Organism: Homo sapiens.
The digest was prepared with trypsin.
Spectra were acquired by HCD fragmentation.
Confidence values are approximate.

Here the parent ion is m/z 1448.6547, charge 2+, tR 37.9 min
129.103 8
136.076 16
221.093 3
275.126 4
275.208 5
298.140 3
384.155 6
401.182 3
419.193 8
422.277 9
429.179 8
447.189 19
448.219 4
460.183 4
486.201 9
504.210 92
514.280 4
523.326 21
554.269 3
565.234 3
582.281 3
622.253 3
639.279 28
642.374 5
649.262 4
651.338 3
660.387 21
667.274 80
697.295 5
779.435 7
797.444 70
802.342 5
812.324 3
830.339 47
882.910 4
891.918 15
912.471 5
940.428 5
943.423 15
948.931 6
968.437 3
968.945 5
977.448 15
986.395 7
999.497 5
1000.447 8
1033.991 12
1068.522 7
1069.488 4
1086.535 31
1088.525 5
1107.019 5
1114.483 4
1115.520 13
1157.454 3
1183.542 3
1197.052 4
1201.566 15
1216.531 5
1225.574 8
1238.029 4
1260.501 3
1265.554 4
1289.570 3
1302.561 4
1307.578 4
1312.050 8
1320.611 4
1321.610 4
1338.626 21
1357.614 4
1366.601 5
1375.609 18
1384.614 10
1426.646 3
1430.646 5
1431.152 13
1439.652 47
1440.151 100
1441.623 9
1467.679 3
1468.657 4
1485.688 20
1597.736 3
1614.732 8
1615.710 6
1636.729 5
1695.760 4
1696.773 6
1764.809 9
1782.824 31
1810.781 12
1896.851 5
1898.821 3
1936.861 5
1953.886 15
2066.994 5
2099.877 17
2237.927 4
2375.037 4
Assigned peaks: y1-H2O 129.103, Y immonium 136.076, internal-YG 221.093, internal-HH 275.126, y2 275.208, internal-PAE 298.140, internal-YGY 384.155, a4 419.193, y3 422.277, b4-H2O 429.179, b4 447.189, internal-YLGN 448.219, b5-H2O 486.201, b5 504.210, internal-HTFK 514.280, y4 523.326, a6 639.279, y5-H2O 642.374, b6-H2O 649.262, y5 660.387, b6 667.274, internal-PAEFHD 697.295, y6-H2O 779.435, y6 797.444, a7 802.342, b7-H2O 812.324, b7 830.339, y15-H2O^2+ 882.910, y15^2+ 891.918, y7 912.471, y16-NH3^2+ 940.428, b8 943.423, y16^2+ 948.931, y17-H2O^2+ 968.437, y17-NH3^2+ 968.945, y17^2+ 977.448, y8 999.497, b9 1000.447, y18^2+ 1033.991, y9-H2O 1068.522, y9 1086.535, y19-NH3^2+ 1107.019, b10 1114.483, y19^2+ 1115.520, y10-H2O 1183.542, y20^2+ 1197.052, y10 1201.566, y21^2+ 1225.574, b22^2+ 1238.029, b12-NH3 1265.554, b23-H2O^2+ 1302.561, y11-H2O 1320.611, y11-NH3 1321.610, y11 1338.626, y23^2+ 1357.614, b24-H2O^2+ 1366.601, b24^2+ 1375.609, y24-NH3^2+ 1384.614, parent-H2O^2+ 1439.652, parent-NH3^2+ 1440.151, y12-H2O 1467.679, y12-NH3 1468.657, y12 1485.688, y13 1614.732, b15 1695.760, b15 13C 1696.773, y15-H2O 1764.809, y15 1782.824, b16 1810.781, y16 1896.851, y17-NH3 1936.861, y17 1953.886, y18 2066.994, b19 2099.877
Proposed sequence: [Gln->pyro-Glu]-QATYGYYLGNPAEFHDSSDHHTFKK [firm]
Modifications: cyclisation to pyroglutamate on the N-terminus; Bonds covered: 21 of 24; Protein: Reticulocalbin-1 (RCN1, Q15293); Position in protein: 142-166; Organism: Homo sapiens; Measured neutral mass: 2895.295 Da; Order not shown by the fragments: Q1-A2, T3-Y4, P11-A12